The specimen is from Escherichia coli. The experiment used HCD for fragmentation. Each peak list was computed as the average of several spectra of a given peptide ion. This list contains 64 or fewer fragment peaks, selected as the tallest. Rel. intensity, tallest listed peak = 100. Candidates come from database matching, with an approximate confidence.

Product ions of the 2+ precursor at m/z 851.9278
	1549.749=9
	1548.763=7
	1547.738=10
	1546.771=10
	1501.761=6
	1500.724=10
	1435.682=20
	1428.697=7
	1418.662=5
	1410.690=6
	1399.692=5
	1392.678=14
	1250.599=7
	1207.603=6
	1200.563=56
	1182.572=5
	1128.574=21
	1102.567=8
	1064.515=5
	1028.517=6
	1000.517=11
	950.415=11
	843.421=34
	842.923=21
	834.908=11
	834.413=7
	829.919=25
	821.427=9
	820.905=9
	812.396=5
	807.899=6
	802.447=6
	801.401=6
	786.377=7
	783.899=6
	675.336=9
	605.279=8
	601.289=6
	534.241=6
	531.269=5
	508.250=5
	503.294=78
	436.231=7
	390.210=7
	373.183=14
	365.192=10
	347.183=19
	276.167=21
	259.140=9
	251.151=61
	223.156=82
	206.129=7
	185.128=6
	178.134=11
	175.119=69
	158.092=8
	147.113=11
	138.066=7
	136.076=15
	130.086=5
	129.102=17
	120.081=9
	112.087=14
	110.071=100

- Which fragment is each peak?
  {"y1": 175.119, "y2": 276.167, "y3": 390.210, "y4": 503.294, "y6": 675.336, "b2": 251.151, "b3": 365.192, "b4": 436.231, "b9": 1028.517, "b11": 1200.563, "y1-NH3": 158.092, "y2-NH3": 259.140, "y3-NH3": 373.183, "y5-NH3": 601.289, "y11-NH3": 1250.599, "y13-NH3": 1435.682, "y14-NH3": 1548.763, "b3-H2O": 347.183, "a2": 223.156, "a9": 1000.517, "p-H2O++": 842.923, "p-NH3++": 843.421, "imm(H)": 110.071, "imm(R-NH3)": 112.087, "y14-NH3 13C": 1549.749}

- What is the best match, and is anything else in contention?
  HLNATIINEGDINTR, carrying a sodium ion in place of a proton (+21.982 Da) at an undetermined site [99%]